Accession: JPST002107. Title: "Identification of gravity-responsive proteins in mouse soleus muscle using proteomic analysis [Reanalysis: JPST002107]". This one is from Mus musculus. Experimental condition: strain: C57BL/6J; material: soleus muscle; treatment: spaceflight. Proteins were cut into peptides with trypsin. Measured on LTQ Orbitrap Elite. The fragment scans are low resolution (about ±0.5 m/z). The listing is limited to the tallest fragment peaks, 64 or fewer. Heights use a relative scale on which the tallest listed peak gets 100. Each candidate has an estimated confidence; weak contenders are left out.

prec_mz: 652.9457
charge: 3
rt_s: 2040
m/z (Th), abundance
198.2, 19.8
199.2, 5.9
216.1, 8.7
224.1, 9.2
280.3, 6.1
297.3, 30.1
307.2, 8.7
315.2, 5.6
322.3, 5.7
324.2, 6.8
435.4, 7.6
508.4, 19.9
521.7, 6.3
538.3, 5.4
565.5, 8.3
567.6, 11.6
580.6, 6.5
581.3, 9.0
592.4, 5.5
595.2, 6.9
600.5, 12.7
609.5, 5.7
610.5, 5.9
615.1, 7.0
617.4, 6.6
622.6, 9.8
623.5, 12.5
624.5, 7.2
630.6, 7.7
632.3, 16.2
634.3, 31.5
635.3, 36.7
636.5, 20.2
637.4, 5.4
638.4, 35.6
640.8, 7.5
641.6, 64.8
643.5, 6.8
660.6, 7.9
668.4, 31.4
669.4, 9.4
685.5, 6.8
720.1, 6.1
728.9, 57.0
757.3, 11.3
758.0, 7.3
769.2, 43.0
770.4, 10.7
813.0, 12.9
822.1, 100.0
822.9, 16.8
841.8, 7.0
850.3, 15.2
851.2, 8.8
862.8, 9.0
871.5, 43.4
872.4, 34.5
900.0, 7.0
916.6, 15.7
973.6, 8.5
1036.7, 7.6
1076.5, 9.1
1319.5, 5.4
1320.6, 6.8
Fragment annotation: y2 307.2, y4 508.4, y5 668.4, y7 916.6, y8 1076.5, y10 1319.5, y10^2 660.6, y11^2 728.9, y12^2 822.1, y13^2 871.5, y14^3 615.1, b2 216.1, b3 315.2, b5 638.4, b8^2 521.7, b9^2 595.2, y11-H2O^2 720.1, y12-H2O^2 813.0, b2-H2O 198.2, b3-H2O 297.3, y6 or b12^2 769.2, y5 iso1 669.4
Putative peptide: (cam)-GTVWHKDC(cam)FTC(cam)SNC(cam)K, probability 70%
Precursor neutral mass: 1955.815 Da